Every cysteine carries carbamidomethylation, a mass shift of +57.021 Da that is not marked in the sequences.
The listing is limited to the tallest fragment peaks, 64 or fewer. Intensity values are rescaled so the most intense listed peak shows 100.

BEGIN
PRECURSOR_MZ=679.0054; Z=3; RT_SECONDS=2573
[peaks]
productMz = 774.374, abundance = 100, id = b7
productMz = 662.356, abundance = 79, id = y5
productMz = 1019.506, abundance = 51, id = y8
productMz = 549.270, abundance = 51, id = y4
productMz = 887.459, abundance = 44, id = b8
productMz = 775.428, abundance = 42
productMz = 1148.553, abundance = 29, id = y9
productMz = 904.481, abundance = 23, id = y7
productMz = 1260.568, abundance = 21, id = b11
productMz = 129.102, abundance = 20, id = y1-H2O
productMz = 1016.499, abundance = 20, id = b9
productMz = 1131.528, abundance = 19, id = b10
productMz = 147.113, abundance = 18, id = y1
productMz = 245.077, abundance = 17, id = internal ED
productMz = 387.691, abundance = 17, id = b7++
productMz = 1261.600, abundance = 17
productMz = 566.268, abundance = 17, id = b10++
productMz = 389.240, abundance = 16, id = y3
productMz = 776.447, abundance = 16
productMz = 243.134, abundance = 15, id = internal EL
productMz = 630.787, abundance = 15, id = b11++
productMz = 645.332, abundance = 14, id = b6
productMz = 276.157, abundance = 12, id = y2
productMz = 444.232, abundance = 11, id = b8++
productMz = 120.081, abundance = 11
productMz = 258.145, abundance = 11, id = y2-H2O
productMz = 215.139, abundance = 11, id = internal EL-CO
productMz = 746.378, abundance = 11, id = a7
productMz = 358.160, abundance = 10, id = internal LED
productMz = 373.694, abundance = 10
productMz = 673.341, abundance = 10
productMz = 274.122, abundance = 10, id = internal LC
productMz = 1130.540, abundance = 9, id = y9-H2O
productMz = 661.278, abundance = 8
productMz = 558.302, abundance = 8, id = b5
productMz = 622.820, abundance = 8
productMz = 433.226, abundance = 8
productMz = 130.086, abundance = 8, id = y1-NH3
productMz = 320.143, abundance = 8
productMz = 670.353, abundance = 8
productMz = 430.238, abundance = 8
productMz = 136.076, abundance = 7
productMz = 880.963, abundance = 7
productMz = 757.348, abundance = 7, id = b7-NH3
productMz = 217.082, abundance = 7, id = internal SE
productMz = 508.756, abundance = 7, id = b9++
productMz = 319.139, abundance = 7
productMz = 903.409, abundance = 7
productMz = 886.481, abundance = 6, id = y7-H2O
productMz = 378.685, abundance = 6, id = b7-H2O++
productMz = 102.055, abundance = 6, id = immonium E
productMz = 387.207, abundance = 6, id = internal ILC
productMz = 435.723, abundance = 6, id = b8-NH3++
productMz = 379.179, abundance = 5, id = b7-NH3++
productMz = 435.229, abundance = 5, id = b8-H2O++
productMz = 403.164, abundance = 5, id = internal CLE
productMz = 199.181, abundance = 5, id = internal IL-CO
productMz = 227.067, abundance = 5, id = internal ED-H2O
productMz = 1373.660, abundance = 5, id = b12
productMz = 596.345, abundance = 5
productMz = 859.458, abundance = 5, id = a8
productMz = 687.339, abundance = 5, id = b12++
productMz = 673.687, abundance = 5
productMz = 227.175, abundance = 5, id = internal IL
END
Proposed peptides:
- LSRSNSELEDEILCLEK: 0.99
Modified residues: only the fixed ones; Formula: C84H143N23O33S; Theoretical neutral mass: 2033.9939 Da; Intensity explained: 81%; Residues whose order the peaks leave open: L1-N5

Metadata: Experimental condition: run type: standard. Ion dissociation was performed by HCD. The sample consists of synthetic peptides.